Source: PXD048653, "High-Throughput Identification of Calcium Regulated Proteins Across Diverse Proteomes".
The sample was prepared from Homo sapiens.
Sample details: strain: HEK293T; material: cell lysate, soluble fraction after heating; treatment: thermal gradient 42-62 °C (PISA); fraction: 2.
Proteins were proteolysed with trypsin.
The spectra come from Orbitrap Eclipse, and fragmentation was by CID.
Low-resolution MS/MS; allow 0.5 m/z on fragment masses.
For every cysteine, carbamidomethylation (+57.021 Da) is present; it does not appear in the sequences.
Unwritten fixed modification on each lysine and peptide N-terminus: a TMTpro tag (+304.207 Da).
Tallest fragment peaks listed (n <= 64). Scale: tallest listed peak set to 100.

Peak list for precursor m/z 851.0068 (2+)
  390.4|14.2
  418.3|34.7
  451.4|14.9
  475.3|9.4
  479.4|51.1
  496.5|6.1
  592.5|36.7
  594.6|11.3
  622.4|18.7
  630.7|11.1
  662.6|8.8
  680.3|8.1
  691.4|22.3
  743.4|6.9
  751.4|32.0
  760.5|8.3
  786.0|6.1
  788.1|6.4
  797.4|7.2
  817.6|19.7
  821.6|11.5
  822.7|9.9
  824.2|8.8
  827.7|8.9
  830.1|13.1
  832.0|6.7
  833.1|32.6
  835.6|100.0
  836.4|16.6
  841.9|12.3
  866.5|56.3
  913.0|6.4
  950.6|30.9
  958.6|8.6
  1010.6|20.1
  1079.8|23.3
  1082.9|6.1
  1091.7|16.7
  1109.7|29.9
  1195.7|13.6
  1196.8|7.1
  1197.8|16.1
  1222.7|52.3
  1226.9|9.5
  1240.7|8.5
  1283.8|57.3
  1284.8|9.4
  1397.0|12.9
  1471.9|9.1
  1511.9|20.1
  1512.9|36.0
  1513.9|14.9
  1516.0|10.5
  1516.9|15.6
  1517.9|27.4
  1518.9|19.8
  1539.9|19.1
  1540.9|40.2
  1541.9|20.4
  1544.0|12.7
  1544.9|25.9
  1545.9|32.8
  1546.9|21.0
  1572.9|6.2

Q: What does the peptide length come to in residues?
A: Its length is 10 residues.

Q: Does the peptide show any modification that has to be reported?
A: Nope.

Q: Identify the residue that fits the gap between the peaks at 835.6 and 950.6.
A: Peak-to-peak difference 115.0; matches aspartate (D), residue mass 115.0.

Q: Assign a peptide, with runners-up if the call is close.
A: IFGEDGLTLK
Conf.: 0.90
Other candidates: none found

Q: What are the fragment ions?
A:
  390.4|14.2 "a1"
  418.3|34.7 "b1 or y5(2+)"
  451.4|14.9 "y1"
  475.3|9.4 "n/a"
  479.4|51.1 "n/a"
  496.5|6.1 "n/a"
  592.5|36.7 "n/a"
  594.6|11.3 "n/a"
  622.4|18.7 "b3"
  630.7|11.1 "n/a"
  662.6|8.8 "n/a"
  680.3|8.1 "n/a"
  691.4|22.3 "n/a"
  743.4|6.9 "n/a"
  751.4|32.0 "b4"
  760.5|8.3 "y4-H2O"
  786.0|6.1 "n/a"
  788.1|6.4 "n/a"
  797.4|7.2 "n/a"
  817.6|19.7 "y5-H2O"
  821.6|11.5 "n/a"
  822.7|9.9 "n/a"
  824.2|8.8 "n/a"
  827.7|8.9 "n/a"
  830.1|13.1 "n/a"
  832.0|6.7 "n/a"
  833.1|32.6 "n/a"
  835.6|100.0 "y5"
  836.4|16.6 "y5 iso1"
  841.9|12.3 "prec-H2O(2+)"
  866.5|56.3 "b5"
  913.0|6.4 "n/a"
  950.6|30.9 "y6"
  958.6|8.6 "n/a"
  1010.6|20.1 "n/a"
  1079.8|23.3 "y7"
  1082.9|6.1 "n/a"
  1091.7|16.7 "n/a"
  1109.7|29.9 "a8"
  1195.7|13.6 "n/a"
  1196.8|7.1 "n/a"
  1197.8|16.1 "n/a"
  1222.7|52.3 "n/a"
  1226.9|9.5 "n/a"
  1240.7|8.5 "n/a"
  1283.8|57.3 "y9"
  1284.8|9.4 "y9 iso1"
  1397.0|12.9 "n/a"
  1471.9|9.1 "n/a"
  1511.9|20.1 "n/a"
  1512.9|36.0 "n/a"
  1513.9|14.9 "n/a"
  1516.0|10.5 "n/a"
  1516.9|15.6 "n/a"
  1517.9|27.4 "n/a"
  1518.9|19.8 "n/a"
  1539.9|19.1 "n/a"
  1540.9|40.2 "n/a"
  1541.9|20.4 "n/a"
  1544.0|12.7 "n/a"
  1544.9|25.9 "n/a"
  1545.9|32.8 "n/a"
  1546.9|21.0 "n/a"
  1572.9|6.2 "n/a"

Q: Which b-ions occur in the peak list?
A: b3, b4 and b5.

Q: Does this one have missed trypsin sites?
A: Zero.